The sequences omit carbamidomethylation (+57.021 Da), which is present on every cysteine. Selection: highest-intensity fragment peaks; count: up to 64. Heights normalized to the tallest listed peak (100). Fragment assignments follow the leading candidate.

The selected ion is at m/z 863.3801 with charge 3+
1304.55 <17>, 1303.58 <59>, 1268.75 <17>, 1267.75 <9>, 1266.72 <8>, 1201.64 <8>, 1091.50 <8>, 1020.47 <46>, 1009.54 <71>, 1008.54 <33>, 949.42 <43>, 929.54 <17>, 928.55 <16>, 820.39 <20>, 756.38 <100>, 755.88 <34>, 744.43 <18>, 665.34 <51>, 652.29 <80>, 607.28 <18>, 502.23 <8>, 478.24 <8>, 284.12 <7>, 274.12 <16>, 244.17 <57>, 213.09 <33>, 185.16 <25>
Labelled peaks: 478.24 y4; 607.28 y5; 820.39 y7; 949.42 y8; 1020.47 y9; 1091.50 y10; 1303.58 y12; 652.29 y12(2+); 502.23 y9-NH3(2+); 284.12 PDA internal
Top candidate: WGPYFFEAEGTPDAAENVEAMEK (confidence 90%)
Modified residues: none
Chemical formula: C117H162N26O39S
Calculated monoisotopic mass: 2587.1213 Da
Precursor error: -1.1 ppm
Bond coverage: 7 of 22
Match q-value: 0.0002
Species: Pseudomonas putida
Neutral mass: 2587.118 Da
Order not shown by the fragments: W1-T11, P12-D13, N17-V18, A20-K23

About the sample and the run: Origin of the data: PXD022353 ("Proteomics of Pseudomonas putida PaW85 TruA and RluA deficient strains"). The sample comes from Pseudomonas putida KT2440. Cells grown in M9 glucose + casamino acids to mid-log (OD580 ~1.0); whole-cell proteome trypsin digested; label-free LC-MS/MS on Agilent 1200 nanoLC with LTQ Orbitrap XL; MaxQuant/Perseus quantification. Recorded for this sample: strain: PaW85 (KT2440 isogenic); material: whole cells; genotype: wild type; medium: M9 glucose + casamino acids; time: mid-log phase. Proteolytic enzyme: trypsin. Note that the instrument was LTQ Orbitrap XL.